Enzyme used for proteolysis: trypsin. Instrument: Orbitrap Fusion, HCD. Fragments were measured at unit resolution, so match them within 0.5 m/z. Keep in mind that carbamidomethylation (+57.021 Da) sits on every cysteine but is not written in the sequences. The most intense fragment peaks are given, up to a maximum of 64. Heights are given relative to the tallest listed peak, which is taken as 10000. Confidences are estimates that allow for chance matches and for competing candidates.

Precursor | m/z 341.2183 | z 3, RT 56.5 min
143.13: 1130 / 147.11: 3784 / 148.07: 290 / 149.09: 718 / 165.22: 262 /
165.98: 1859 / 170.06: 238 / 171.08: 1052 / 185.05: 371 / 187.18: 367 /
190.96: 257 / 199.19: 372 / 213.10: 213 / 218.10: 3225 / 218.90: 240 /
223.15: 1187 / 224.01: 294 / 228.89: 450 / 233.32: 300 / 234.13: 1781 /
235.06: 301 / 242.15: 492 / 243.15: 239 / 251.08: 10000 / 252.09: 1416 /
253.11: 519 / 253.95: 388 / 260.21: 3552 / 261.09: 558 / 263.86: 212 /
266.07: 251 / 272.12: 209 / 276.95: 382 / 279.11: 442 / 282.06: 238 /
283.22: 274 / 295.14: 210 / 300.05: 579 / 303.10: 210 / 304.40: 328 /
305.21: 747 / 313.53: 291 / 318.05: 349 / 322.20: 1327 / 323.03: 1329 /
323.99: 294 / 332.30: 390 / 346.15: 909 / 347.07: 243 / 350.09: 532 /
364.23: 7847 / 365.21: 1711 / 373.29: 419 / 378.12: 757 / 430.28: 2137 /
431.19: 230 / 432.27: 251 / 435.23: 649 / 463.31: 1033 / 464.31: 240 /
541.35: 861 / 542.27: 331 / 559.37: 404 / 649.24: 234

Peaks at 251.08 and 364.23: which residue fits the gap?
They sit 113.15 apart, and that matches leucine or isoleucine (L/I) (residue mass 113.08).

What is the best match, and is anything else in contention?
IHLVEGLLK, 0.99

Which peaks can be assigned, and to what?
147.11: y(1)
223.15: a(2) or b(4)-H2O^2
234.13: b(2)-NH3
251.08: b(2)
260.21: y(2)
346.15: b(3)-H2O
364.23: b(3)
365.21: b(3) iso1
373.29: y(3)
430.28: y(4)
431.19: y(4) iso1
463.31: b(4)
464.31: b(4) iso1
541.35: y(5)-H2O
559.37: y(5)

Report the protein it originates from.
DNA gyrase subunit A (gyrA, D6GSU6), residues 378 to 386.

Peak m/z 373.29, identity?
It is y(3) at m/z 373.29: the last 3 residues (LLK), charge 1+.

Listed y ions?
y1, y2, y3, y4 and y5.